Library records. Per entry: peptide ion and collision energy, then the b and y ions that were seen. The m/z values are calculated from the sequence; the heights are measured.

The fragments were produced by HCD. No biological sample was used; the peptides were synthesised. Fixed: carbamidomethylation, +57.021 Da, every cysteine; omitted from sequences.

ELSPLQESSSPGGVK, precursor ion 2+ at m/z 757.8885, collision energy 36
147.11	11	y_1
243.13	18	b_2
246.18	4	y_2
303.20	8	y_3
330.17	3	b_3
360.22	6	y_4
427.22	2	b_4
457.28	100	y_5
488.24	2	y_10++
540.30	1	b_5
544.31	23	y_6
544.78	2	y_11++
593.31	13	y_12++
631.34	22	y_7
636.83	3	y_13++
718.37	52	y_8
847.42	61	y_9
975.47	38	y_10
1088.56	20	y_11
1185.61	21	y_12
1272.64	7	y_13

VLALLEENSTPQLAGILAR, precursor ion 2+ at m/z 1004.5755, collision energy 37
175.12	21	y_1
213.16	59	b_2
246.16	9	y_2
284.20	73	b_3
359.24	15	y_3
397.28	21	b_4
472.32	4	y_4
510.36	3	b_5
529.35	18	y_5
600.38	17	y_6
639.41	2	b_6
713.47	9	y_7
841.53	2	y_8
938.58	100	y_9
1039.63	22	y_10
1126.66	25	y_11
1240.70	34	y_12
1369.74	33	y_13
1498.79	38	y_14
1611.87	20	y_15

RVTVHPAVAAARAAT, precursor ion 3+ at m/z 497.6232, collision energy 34
120.07	3	y_1
191.10	1	y_2
256.18	1	b_2
297.18	38	b_5++
316.18	1	y_7++
345.71	16	b_6++
357.22	3	b_3
365.71	1	y_8++
381.22	40	b_7++
418.24	2	y_4
430.76	10	b_8++
449.76	17	y_10++
456.29	37	b_4
466.28	4	b_9++
489.28	9	y_5
501.80	2	b_10++
518.29	1	y_11++
537.31	1	b_11++
560.32	24	y_6
593.35	100	b_5
631.35	57	y_7
650.88	1	b_13++
686.40	1	b_14++
730.42	52	y_8
761.44	1	b_7
801.46	25	y_9
898.51	17	y_10

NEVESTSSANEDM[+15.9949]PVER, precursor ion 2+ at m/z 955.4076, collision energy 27
175.12	15	y_1
244.09	100	b_2
304.16	21	y_2
343.16	86	b_3
472.20	43	b_4
500.28	72	y_4
559.24	15	b_5
647.32	22	y_5
660.28	6	b_6
719.81	3	y_13++
747.32	4	b_7
762.35	22	y_6
784.33	8	y_14++
833.86	10	y_15++
834.35	8	b_8
891.39	27	y_7
905.38	5	b_9
1005.43	49	y_8
1076.47	39	y_9
1148.47	4	b_11
1163.50	51	y_10
1250.53	64	y_11
1351.58	35	y_12
1410.53	6	b_13
1438.61	57	y_13
1567.65	41	y_14
1666.72	10	y_15